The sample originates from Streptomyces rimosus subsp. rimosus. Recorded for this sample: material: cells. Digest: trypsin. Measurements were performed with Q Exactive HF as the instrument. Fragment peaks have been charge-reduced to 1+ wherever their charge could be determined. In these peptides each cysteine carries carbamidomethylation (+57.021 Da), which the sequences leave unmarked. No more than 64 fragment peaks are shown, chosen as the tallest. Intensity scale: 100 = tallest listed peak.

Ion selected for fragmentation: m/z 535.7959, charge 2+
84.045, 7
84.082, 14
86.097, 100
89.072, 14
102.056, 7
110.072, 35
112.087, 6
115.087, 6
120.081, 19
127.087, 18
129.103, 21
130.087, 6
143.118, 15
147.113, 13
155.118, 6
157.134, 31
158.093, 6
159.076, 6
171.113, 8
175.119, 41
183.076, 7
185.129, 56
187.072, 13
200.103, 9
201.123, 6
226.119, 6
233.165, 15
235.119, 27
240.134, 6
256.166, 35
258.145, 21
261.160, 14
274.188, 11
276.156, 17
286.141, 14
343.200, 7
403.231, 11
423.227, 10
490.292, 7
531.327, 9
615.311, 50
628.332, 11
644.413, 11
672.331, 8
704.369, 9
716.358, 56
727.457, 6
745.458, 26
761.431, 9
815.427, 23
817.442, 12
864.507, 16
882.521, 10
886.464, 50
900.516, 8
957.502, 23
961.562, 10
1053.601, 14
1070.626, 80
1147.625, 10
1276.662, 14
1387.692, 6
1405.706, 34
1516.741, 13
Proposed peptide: IAAVTPDEVR, probability 0.99
PTMs: none
Calculated mass: 1069.5768 Da
Explained intensity: 46%
Bonds covered: 8 of 9
Residues whose order the peaks leave open: P6-D7
Labelled peaks: immonium L/I (86.097), y6 (716.358), b2 (185.129), y8 (886.464), y5 (615.311), y1 (175.119), b3 (256.166), a2 (157.134), y9 (957.502), y7 (815.427), internal-AV-CO (143.118), y2 (274.188), y3 (403.231), internal-AV (171.113), immonium E (102.056), immonium E-H2O (84.045), internal-AAVT (343.200), y1-NH3 (158.093), internal-VT (201.123), immonium R-NH3 (112.087)